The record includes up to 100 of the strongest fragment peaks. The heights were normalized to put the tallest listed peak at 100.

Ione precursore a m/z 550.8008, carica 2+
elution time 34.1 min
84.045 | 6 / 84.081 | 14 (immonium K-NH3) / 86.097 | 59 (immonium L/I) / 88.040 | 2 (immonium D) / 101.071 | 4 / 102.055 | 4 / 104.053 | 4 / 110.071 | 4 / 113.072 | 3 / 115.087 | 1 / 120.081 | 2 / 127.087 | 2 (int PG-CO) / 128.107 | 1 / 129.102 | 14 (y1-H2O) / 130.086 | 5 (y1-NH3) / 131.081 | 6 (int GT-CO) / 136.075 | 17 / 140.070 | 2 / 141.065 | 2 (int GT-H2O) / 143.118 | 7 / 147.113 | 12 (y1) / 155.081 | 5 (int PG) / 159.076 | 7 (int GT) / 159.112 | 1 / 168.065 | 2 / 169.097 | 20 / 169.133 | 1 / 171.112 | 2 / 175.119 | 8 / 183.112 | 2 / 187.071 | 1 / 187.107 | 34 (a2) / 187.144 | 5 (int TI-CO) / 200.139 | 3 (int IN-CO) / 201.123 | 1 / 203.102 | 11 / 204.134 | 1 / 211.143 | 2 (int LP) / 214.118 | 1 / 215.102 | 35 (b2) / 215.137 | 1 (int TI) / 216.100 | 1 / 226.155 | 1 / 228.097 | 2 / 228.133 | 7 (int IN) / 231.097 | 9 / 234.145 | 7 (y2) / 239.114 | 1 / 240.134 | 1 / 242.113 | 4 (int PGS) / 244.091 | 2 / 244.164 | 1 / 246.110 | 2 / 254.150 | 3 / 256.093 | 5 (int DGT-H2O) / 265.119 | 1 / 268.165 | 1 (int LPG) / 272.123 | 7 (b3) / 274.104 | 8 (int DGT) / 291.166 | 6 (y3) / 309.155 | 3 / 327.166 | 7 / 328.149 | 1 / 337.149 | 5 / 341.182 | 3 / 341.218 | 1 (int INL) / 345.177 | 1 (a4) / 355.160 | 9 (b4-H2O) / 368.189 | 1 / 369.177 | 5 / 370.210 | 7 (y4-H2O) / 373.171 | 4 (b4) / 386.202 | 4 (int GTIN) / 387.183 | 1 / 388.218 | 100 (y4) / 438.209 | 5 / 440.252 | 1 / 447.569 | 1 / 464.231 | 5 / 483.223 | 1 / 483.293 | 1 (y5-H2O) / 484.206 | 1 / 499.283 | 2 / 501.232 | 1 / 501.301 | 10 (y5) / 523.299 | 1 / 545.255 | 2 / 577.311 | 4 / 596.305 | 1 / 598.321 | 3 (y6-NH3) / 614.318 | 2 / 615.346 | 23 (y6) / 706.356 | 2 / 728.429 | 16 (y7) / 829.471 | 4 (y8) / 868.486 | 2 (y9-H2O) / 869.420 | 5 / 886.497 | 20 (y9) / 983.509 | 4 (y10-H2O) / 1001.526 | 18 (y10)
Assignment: VDGTINLPGSK
Confidence in the match: 99%
Could also be: -
Molecular formula: C47H81N13O17 | Precursor mass error: -0.3 ppm | Intensity explained: 71% | Bond coverage: 10 of 10 | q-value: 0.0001 | Protein: 3-phosphoshikimate 1-carboxyvinyltransferase (aroA, P0A6D4) | Stretches of unproven order: none

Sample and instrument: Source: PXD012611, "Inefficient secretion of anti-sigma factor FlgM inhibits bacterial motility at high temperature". This one is from Escherichia coli. The study compares the proteome and transcriptome of Escherichia coli grown at 37°C and at febrile 42°C to explain why motility drops at high temperature. Proteomes were measured by data-independent acquisition, with a project-specific spectral library built from a pooled peptide sample split into high-pH fractions. Recorded for this sample: run type: fraction series; material: cells; pool: peptides of all growth temperatures (37°C and 42°C); extract: high pH reversed-phase peptide fraction. Protein cleavage by trypsin. The spectra were recorded on Q Exactive.